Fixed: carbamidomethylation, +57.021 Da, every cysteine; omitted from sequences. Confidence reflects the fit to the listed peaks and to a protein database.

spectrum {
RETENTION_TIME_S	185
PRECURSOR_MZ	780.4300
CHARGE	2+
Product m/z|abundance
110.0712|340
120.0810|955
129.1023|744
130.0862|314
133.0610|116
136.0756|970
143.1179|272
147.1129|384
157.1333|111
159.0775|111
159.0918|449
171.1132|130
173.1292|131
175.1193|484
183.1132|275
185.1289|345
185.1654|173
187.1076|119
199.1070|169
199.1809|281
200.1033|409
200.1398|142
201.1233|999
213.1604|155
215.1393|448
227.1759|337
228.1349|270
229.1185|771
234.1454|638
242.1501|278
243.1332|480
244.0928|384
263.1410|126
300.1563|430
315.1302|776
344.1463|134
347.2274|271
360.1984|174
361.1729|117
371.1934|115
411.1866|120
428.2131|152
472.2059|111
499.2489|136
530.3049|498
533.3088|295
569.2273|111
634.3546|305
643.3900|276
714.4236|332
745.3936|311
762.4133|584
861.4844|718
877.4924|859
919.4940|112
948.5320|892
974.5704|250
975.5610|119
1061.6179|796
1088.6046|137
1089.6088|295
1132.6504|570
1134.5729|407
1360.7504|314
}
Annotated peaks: imm. Y = 136.0756; y1 = 175.1193; b2 = 200.1033; GIG internal = 228.1349; ALG internal = 242.1501; DLA internal = 300.1563; b3 = 315.1302; y4 = 360.1984; b4-17 = 411.1866; b4 = 428.2131; b5 = 499.2489; y6 = 530.3049; y7 = 643.3900; y8 = 714.4236; y9 = 877.4924; y10 = 948.5320; y11 = 1061.6179; y12 = 1132.6504; y14 = 1360.7504
Possible sequences:
* AQDLALAYALGIGGAR - 99%
Modifications: none
Chemical formula: C69H114N20O21
Calculated monoisotopic mass: 1558.8467 Da
Precursor error: -0.8 ppm
Matched intensity: 38%
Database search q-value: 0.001
Precursor neutral mass: 1558.845 Da
Order not fixed by the main ion series: A1-Q2, G11-I12, G13-A15

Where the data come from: The protease used was trypsin. Spectra were acquired on Q Exactive.